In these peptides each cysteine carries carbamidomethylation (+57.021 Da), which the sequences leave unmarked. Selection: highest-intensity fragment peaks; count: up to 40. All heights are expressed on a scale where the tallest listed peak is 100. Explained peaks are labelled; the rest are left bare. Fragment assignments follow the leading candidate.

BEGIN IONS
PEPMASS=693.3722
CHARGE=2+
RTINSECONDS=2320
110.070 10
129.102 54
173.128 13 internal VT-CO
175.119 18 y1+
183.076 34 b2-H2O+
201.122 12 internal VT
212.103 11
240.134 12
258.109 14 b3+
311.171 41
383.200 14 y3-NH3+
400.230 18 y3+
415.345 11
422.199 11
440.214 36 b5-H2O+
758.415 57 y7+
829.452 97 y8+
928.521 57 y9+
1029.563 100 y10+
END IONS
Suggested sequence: EAGVTVAGSLTPQR
Assignment confidence: 99%
Molecular formula: C58H100N18O21; Precursor error: -0.9 ppm; Intensity explained: 76%; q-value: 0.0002; Observed mass: 1384.730 Da

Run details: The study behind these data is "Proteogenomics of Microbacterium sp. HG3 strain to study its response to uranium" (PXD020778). In terms of species, the sample is from Microbacterium sp. Experimental condition: strain: HG3. Proteins were digested with trypsin. Note that the instrument was Q Exactive HF.